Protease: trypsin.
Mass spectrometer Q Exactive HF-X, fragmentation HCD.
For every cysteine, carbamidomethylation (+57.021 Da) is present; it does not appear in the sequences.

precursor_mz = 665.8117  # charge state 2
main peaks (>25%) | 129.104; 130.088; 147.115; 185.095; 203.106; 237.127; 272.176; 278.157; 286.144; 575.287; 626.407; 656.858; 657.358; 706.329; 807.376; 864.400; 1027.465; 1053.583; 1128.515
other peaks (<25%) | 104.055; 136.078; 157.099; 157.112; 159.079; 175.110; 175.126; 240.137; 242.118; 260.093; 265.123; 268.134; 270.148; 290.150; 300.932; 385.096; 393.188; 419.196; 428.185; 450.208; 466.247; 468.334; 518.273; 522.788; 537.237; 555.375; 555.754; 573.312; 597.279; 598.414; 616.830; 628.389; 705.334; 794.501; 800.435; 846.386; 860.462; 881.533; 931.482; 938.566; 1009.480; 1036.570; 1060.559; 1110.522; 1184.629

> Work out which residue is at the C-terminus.
R = arginine.

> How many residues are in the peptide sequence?
It has 12 residues.

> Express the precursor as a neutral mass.
Mass (neutral) 1329.609 Da, computed as (m/z − 1.00728) × 2.

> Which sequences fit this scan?
TTTYGTMGVEDR
ID confidence: 99%

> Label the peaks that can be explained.
290.15 [y2], 419.20 [y3], 575.29 [y5], 706.33 [y6], 807.38 [y7], 864.40 [y8], 1027.47 [y9], 1128.52 [y10], 203.11 [b2], 157.11 [y1-18], 846.39 [y8-18], 555.75 [y10-18^2+], 185.10 [b2-18], 286.14 [b3-18], 175.11 [a2], 104.06 [imm(M)], 136.08 [imm(Y)]
Another precursor seems to contribute: RVVISAPASGDMK/2 at m/z 665.87, with 147.12 [y1], 278.16 [y2], 393.19 [y3], 450.21 [y4], 468.33 [b4], 537.24 [y5], 626.41 [b6], 705.33 [y7], 794.50 [b8], 881.53 [b9], 1053.58 [b11], 1184.63 [b12]